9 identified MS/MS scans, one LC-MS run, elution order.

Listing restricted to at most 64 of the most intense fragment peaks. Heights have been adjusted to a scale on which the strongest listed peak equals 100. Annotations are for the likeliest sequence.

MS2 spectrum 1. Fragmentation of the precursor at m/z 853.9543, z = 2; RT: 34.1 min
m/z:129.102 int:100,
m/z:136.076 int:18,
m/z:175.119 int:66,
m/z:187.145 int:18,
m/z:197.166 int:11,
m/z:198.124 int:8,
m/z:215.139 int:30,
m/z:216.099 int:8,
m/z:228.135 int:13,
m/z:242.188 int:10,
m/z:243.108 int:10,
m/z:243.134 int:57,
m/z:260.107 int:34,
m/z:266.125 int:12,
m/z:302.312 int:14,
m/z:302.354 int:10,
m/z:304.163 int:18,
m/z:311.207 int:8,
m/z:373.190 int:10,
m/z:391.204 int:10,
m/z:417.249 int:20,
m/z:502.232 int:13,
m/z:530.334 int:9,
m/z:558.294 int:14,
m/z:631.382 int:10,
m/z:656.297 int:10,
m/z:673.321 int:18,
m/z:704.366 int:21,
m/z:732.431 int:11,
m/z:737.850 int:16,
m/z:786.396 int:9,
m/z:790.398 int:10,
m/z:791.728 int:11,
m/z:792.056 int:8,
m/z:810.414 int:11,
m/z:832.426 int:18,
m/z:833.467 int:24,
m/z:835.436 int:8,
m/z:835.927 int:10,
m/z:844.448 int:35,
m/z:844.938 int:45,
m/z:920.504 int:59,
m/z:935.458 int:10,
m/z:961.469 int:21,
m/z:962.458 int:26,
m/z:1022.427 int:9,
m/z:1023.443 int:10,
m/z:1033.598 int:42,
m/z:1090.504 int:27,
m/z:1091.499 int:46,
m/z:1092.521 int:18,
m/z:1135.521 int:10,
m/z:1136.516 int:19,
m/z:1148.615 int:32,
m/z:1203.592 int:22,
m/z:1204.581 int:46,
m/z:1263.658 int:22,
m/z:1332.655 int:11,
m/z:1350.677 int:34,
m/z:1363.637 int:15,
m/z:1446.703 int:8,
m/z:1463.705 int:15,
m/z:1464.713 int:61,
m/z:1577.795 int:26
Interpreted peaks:
| m/z | ion |
|---|---|
| 175.119 | y1 |
| 304.163 | y2 |
| 417.249 | y3 |
| 530.334 | y4 |
| 631.382 | y5 |
| 732.431 | y6 |
| 833.467 | y7 |
| 920.504 | y8 |
| 1033.598 | y9 |
| 1148.615 | y10 |
| 1263.658 | y11 |
| 1350.677 | y12 |
| 1464.713 | y13 |
| 1577.795 | y14 |
| 242.188 | b2 |
| 558.294 | b5 |
| 673.321 | b6 |
| 786.396 | b7 |
| 1332.655 | y12-18 |
| 1446.703 | y13-18 |
| 656.297 | b6-17 |
| 844.448 | precursor-18(2+) |
| 844.938 | precursor-17(2+) |
| 187.145 | internal-TL-28 |
| 215.139 | internal-TL |
| 228.135 | internal-LN |
| 243.134 | internal-LE |
Assignment: KLNSDDLSTTTLLER at M+1, confident, 99%
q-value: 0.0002

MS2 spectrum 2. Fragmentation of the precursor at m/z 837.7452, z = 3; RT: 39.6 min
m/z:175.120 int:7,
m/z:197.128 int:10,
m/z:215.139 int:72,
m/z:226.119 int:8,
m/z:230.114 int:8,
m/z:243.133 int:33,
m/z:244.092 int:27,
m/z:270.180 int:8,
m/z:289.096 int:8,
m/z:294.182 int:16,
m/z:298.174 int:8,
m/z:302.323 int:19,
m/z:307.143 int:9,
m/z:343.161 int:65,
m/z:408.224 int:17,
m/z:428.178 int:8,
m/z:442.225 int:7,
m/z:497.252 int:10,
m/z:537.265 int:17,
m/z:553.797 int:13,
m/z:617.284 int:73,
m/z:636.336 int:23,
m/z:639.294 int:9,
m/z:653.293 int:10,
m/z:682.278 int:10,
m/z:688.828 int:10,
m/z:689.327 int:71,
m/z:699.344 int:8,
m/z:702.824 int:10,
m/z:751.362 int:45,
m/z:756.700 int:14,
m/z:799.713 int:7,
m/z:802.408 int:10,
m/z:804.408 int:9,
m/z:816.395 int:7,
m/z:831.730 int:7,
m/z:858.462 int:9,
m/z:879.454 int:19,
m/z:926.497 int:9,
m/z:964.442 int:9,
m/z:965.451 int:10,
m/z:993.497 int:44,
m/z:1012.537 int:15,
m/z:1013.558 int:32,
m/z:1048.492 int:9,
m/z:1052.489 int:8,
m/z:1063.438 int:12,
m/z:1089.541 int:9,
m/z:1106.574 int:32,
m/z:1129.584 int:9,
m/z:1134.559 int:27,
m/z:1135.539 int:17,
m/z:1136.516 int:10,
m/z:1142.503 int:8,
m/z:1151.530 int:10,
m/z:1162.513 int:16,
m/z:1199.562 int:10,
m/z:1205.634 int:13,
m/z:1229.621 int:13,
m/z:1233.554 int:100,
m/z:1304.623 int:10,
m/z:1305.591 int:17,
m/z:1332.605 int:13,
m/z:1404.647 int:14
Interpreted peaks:
| m/z | ion |
|---|---|
| 294.182 | y2 |
| 408.224 | y3 |
| 537.265 | y4 |
| 636.336 | y5 |
| 751.362 | y6 |
| 879.454 | y7 |
| 993.497 | y8 |
| 497.252 | y8(2+) |
| 1106.574 | y9 |
| 553.797 | y9(2+) |
| 1205.634 | y10 |
| 926.497 | y15(2+) |
| 1134.559 | y19(2+) |
| 756.700 | y19(3+) |
| 799.713 | y20(3+) |
| 243.133 | b2 |
| 1142.503 | b10 |
| 1305.591 | b11 |
| 653.293 | b11(2+) |
| 1404.647 | b12 |
| 702.824 | b12(2+) |
| 816.395 | b14(2+) |
| 1089.541 | y9-17 |
| 215.139 | a2 |
| 831.730 | precursor-17(3+) |
| 343.161 | internal-VEN |
Assignment: LEGDDEHKFAYVINKDVENFK at M+1, confident, 99%
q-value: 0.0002

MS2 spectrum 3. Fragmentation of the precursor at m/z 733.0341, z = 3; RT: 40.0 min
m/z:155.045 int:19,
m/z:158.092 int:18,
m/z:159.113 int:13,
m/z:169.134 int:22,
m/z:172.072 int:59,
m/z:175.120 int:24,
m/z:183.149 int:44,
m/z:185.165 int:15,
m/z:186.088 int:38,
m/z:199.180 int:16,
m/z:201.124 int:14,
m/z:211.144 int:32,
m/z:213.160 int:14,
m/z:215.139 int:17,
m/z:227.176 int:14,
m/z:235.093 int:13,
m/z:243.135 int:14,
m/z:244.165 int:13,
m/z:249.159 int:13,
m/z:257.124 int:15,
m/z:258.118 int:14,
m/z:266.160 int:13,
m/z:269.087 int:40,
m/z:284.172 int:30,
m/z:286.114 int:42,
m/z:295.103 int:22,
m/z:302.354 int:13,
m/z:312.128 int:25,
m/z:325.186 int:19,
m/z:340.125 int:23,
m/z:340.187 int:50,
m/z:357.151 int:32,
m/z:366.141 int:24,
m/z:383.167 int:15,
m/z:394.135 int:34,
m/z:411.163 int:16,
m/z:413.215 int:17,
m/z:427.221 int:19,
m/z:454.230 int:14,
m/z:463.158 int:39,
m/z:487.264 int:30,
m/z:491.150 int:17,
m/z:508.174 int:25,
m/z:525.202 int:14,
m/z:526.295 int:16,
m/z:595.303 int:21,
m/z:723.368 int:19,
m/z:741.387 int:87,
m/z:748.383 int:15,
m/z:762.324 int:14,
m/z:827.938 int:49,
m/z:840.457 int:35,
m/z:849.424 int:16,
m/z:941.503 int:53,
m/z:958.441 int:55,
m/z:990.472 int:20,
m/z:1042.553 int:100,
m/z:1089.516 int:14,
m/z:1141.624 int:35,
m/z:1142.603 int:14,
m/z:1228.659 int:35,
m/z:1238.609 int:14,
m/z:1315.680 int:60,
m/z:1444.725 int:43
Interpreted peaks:
| m/z | ion |
|---|---|
| 284.172 | y2 |
| 413.215 | y3 |
| 526.295 | y4 |
| 741.387 | y6 |
| 840.457 | y7 |
| 941.503 | y8 |
| 1042.553 | y9 |
| 1141.624 | y10 |
| 1228.659 | y11 |
| 1315.680 | y12 |
| 1444.725 | y13 |
| 827.938 | y15(2+) |
| 172.072 | b2 |
| 286.114 | b3 |
| 357.151 | b4 |
| 266.160 | y2-18 |
| 723.368 | y6-18 |
| 155.045 | b2-17 |
| 269.087 | b3-17 |
| 340.125 | b4-17 |
| 411.163 | b5-17 |
| 525.202 | b6-17 |
| 258.118 | a3 |
| 158.092 | internal-NA-28 |
| 183.149 | internal-PL-28 |
| 186.088 | internal-NA |
| 201.124 | internal-VT |
| 211.144 | internal-PL |
| 215.139 | internal-LE-28 |
| 243.135 | internal-LE |
| 257.124 | internal-NAA |
| 325.186 | internal-NPL |
| 340.187 | internal-PLE |
| 427.221 | internal-PLES |
| 454.230 | internal-NPLE |
Assignment: GNNAANPLESSVTTVSQLEHK at M+1, confident, 98%
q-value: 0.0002

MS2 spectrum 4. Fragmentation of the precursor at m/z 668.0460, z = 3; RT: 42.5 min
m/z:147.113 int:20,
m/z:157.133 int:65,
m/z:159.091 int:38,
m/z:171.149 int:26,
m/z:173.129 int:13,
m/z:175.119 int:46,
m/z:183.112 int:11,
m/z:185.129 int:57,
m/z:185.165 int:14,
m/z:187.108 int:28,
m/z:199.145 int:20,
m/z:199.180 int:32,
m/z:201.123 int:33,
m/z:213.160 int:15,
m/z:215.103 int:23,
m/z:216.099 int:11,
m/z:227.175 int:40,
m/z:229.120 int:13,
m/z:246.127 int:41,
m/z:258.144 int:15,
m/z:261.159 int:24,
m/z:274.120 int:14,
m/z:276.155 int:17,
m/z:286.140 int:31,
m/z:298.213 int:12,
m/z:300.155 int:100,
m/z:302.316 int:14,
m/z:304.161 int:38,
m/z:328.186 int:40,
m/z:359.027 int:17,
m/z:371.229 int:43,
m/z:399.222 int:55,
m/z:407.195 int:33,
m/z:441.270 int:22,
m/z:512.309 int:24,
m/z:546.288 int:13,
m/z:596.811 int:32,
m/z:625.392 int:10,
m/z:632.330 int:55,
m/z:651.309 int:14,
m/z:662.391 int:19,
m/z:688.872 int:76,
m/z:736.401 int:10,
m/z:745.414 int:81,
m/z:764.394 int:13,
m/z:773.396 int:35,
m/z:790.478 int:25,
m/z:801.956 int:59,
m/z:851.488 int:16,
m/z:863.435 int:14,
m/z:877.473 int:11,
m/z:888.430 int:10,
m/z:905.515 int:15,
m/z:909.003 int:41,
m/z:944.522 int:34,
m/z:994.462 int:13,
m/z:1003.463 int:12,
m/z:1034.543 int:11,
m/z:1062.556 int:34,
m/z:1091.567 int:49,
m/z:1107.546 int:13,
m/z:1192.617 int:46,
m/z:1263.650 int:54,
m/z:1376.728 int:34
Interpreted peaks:
| m/z | ion |
|---|---|
| 175.119 | y1 |
| 790.478 | y7 |
| 1034.543 | y9 |
| 1091.567 | y10 |
| 546.288 | y10(2+) |
| 1192.617 | y11 |
| 596.811 | y11(2+) |
| 1263.650 | y12 |
| 632.330 | y12(2+) |
| 1376.728 | y13 |
| 688.872 | y13(2+) |
| 745.414 | y14(2+) |
| 801.956 | y15(2+) |
| 851.488 | y16(2+) |
| 909.003 | y17(2+) |
| 944.522 | y18(2+) |
| 185.129 | b2 |
| 300.155 | b3 |
| 399.222 | b4 |
| 512.309 | b5 |
| 625.392 | b6 |
| 157.133 | a2 |
| 371.229 | a4 |
| 185.165 | internal-VI-28 |
| 187.108 | internal-DV-28 |
| 199.180 | internal-II-28 |
| 213.160 | internal-VI |
| 215.103 | internal-DV |
| 227.175 | internal-II |
| 286.140 | internal-ADV |
| 298.213 | internal-ILA |
| 328.186 | internal-DVI |
| 441.270 | internal-DVII |
Assignment: IADVIILATGEDKTTALTR at M+1, confident, 99%
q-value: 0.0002

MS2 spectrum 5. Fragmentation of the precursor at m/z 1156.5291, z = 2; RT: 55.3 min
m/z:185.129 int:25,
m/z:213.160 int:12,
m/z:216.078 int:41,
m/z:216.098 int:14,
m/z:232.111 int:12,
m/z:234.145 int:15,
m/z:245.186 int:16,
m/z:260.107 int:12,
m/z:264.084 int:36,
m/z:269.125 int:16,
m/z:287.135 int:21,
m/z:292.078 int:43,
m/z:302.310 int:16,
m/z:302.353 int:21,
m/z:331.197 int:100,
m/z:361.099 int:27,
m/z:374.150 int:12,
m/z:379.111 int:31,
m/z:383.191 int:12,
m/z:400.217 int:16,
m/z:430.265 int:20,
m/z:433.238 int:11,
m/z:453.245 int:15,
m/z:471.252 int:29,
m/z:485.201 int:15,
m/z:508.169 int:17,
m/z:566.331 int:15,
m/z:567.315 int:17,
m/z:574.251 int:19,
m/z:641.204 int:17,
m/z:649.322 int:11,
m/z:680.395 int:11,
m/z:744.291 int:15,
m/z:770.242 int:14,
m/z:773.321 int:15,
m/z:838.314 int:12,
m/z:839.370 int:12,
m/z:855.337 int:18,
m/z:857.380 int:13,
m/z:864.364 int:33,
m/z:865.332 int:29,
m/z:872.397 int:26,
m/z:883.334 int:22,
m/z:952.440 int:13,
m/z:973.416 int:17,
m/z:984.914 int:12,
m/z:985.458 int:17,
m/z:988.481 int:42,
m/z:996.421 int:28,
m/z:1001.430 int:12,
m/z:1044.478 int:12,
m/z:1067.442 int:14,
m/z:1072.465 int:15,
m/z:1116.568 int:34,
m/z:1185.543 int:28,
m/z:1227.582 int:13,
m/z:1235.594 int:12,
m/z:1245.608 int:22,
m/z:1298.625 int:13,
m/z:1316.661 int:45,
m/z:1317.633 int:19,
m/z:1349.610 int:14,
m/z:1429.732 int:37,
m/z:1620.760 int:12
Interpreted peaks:
| m/z | ion |
|---|---|
| 245.186 | y2 |
| 988.481 | y9 |
| 1116.568 | y10 |
| 1245.608 | y11 |
| 1316.661 | y12 |
| 1429.732 | y13 |
| 292.078 | b2 |
| 379.111 | b3 |
| 641.204 | b5 |
| 770.242 | b6 |
| 883.334 | b7 |
| 996.421 | b8 |
| 1067.442 | b9 |
| 984.914 | b17(2+) |
| 1227.582 | y11-18 |
| 1298.625 | y12-18 |
| 361.099 | b3-18 |
| 508.169 | b4-18 |
| 865.332 | b7-18 |
| 839.370 | b15-17(2+) |
| 264.084 | a2 |
| 855.337 | a7 |
| 374.150 | internal-NC(+57.02)V |
| 485.201 | internal-PTGDN |
Assignment: C(+57.02)MSFDELLAEKPTGDNC(+57.02)VLL, confident, 99%
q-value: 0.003

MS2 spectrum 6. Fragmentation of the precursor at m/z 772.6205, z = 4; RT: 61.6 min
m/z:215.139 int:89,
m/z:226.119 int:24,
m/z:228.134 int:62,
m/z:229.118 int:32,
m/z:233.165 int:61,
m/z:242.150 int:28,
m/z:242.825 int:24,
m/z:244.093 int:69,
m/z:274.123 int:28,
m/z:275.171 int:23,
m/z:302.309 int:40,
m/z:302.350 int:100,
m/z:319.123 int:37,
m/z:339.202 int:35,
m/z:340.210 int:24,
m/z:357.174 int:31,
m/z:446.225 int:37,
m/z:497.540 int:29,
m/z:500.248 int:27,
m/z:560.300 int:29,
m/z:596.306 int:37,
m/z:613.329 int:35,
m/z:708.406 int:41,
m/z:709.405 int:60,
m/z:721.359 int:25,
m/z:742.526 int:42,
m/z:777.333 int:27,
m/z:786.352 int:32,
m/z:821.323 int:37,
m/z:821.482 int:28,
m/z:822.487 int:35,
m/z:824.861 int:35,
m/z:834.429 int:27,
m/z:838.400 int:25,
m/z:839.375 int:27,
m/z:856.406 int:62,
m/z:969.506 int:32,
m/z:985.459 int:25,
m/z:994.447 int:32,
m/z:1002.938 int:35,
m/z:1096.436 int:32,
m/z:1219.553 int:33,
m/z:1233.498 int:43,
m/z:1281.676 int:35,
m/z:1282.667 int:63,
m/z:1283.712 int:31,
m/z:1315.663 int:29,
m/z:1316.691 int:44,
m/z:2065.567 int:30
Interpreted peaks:
| m/z | ion |
|---|---|
| 821.323 | y7 |
| 1096.436 | y9 |
| 1233.498 | y10 |
| 824.861 | y14(2+) |
| 1002.938 | y17(2+) |
| 500.248 | b5 |
| 613.329 | b6 |
| 856.406 | b8 |
| 969.506 | b9 |
| 994.447 | y17-17(2+) |
| 596.306 | b6-17 |
| 838.400 | b8-18 |
| 839.375 | b8-17 |
| 357.174 | internal-INE |
Assignment: QAVSNINELLDQLSTQVHQFC(+57.02)EGENGR at M+1, probable, 90%
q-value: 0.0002

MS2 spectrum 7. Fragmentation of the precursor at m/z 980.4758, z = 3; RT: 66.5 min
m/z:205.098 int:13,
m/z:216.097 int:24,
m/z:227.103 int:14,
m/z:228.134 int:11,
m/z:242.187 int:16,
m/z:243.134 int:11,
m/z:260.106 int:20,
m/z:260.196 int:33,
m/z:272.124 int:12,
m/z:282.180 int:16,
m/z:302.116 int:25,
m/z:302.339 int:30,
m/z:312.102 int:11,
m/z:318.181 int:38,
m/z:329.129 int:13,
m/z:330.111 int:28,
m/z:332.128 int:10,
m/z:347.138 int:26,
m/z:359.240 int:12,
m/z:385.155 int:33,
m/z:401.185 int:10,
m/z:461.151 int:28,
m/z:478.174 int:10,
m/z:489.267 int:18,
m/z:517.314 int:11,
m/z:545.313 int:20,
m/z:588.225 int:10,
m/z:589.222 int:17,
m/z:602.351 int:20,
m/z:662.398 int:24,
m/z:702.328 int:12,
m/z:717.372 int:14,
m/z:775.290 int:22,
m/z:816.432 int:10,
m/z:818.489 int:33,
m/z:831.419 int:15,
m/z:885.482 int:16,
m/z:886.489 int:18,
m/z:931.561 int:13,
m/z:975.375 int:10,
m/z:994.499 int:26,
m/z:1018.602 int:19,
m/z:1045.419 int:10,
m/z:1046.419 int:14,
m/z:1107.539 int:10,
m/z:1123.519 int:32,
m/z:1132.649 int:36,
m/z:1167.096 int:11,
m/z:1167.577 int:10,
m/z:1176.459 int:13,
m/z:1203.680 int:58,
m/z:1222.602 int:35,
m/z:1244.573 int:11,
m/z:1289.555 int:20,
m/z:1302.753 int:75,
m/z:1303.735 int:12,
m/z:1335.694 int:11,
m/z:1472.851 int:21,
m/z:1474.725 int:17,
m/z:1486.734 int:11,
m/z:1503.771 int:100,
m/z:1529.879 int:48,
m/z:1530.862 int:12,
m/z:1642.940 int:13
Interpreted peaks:
| m/z | ion |
|---|---|
| 260.196 | y2 |
| 489.267 | y4 |
| 602.351 | y5 |
| 717.372 | y6 |
| 831.419 | y7 |
| 994.499 | y8 |
| 1123.519 | y9 |
| 1222.602 | y10 |
| 1335.694 | y11 |
| 1503.771 | y13 |
| 816.432 | y14(2+) |
| 1167.096 | y20(2+) |
| 216.097 | b2 |
| 347.138 | b3 |
| 478.174 | b4 |
| 242.187 | y2-18 |
| 1486.734 | y13-17 |
| 329.129 | b3-18 |
| 330.111 | b3-17 |
| 461.151 | b4-17 |
| 588.225 | b5-18 |
| 775.290 | b6-17 |
| 975.375 | b8-17 |
| 1045.419 | b9-18 |
| 1046.419 | b9-17 |
| 1176.459 | b10-18 |
| 1289.555 | b11-18 |
| 228.134 | internal-IN |
| 260.106 | internal-MQ |
| 272.124 | internal-AEA |
| 282.180 | internal-PAL |
| 332.128 | internal-EAM |
Assignment: QSMMQWAEAMLKPALVEYNDINDIK at M+1, confident, 99%
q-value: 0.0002

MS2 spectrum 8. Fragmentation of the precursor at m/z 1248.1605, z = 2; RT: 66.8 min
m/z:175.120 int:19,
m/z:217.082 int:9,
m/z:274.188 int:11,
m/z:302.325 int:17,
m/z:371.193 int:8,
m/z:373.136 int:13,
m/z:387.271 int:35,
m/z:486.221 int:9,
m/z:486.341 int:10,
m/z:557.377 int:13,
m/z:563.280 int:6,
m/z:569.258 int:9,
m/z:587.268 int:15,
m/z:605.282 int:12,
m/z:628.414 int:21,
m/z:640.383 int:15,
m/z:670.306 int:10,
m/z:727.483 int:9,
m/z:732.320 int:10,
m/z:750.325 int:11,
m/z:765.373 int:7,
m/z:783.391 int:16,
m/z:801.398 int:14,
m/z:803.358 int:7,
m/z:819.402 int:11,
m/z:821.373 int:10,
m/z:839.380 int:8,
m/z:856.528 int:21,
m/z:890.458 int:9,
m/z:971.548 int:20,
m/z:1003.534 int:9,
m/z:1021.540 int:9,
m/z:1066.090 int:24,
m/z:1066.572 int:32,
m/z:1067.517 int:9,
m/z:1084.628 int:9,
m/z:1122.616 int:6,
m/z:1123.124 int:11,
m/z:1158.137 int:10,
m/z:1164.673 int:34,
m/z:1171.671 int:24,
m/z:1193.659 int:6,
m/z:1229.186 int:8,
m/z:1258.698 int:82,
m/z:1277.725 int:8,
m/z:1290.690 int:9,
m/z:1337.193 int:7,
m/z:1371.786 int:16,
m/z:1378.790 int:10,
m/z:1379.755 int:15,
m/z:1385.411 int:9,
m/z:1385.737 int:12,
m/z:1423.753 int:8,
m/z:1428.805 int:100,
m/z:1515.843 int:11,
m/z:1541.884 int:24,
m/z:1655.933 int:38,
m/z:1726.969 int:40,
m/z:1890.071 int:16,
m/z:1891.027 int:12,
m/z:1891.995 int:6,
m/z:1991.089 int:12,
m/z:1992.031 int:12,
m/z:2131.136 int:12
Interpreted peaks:
| m/z | ion |
|---|---|
| 175.120 | y1 |
| 274.188 | y2 |
| 387.271 | y3 |
| 486.341 | y4 |
| 557.377 | y5 |
| 628.414 | y6 |
| 727.483 | y7 |
| 856.528 | y8 |
| 971.548 | y9 |
| 1084.628 | y10 |
| 1171.671 | y11 |
| 1258.698 | y12 |
| 1371.786 | y13 |
| 1428.805 | y14 |
| 1541.884 | y15 |
| 1655.933 | y16 |
| 1726.969 | y17 |
| 1991.089 | y19 |
| 217.082 | b2 |
| 605.282 | b6 |
| 839.380 | b8 |
| 373.136 | b4-18 |
| 486.221 | b5-18 |
| 587.268 | b6-18 |
| 750.325 | b7-18 |
| 821.373 | b8-18 |
| 371.193 | internal-EVAA |
Assignment: DTSSLTYANLGISSIDEVAAVIVR at M+1, confident, 99%
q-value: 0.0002

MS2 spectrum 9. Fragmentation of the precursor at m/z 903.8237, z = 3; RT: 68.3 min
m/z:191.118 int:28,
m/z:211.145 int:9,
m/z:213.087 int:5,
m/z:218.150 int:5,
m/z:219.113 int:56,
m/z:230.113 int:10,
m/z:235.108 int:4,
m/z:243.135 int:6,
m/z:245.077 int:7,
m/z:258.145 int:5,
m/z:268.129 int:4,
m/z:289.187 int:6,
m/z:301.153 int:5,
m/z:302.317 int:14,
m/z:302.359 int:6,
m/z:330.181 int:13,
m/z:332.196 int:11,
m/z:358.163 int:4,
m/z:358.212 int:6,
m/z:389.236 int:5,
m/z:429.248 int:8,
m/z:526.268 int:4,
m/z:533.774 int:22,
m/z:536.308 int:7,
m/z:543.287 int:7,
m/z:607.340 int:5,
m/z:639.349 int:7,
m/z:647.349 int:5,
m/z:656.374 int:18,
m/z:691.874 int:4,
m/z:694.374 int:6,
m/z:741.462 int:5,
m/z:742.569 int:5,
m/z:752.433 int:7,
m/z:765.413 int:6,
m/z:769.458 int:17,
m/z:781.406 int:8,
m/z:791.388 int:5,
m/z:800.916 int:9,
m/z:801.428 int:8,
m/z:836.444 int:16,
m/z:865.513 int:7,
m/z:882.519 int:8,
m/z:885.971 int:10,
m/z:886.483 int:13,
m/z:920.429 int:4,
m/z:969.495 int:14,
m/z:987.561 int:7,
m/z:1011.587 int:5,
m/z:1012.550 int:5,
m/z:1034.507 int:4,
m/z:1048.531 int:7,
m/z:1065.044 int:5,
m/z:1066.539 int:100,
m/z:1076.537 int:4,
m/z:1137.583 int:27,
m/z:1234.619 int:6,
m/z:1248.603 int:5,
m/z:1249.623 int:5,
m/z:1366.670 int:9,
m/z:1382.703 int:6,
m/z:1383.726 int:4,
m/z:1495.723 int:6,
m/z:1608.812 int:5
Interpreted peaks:
| m/z | ion |
|---|---|
| 389.236 | y3 |
| 536.308 | y4 |
| 607.340 | y5 |
| 694.374 | y6 |
| 781.406 | y7 |
| 969.495 | y9 |
| 1066.539 | y10 |
| 533.774 | y10(2+) |
| 1137.583 | y11 |
| 1366.670 | y13 |
| 1495.723 | y14 |
| 1608.812 | y15 |
| 219.113 | b2 |
| 332.196 | b3 |
| 429.248 | b4 |
| 987.561 | b9 |
| 258.145 | y2-18 |
| 1048.531 | y10-18 |
| 1248.603 | y12-17 |
| 191.118 | a2 |
| 211.145 | internal-LP |
| 230.113 | internal-TQ |
| 243.135 | internal-LE |
| 358.212 | internal-FLP |
| 543.287 | internal-PIFAN |
| 656.374 | internal-PIFANL |
Assignment: AFLPIFANLLLETQAPSTSSAFLEK at M+1, confident, 99%
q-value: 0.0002

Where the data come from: Origin (species): Giardia duodenalis assemblage B. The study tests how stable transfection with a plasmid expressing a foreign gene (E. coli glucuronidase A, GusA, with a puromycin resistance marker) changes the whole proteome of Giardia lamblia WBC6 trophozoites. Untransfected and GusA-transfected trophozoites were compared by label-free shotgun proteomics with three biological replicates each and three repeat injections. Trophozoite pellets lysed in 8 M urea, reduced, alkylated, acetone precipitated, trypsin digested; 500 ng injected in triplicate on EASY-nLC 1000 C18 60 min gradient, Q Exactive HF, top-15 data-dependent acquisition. Digestion enzyme: trypsin. Tandem mass spectra were obtained on Q Exactive HF by means of HCD fragmentation.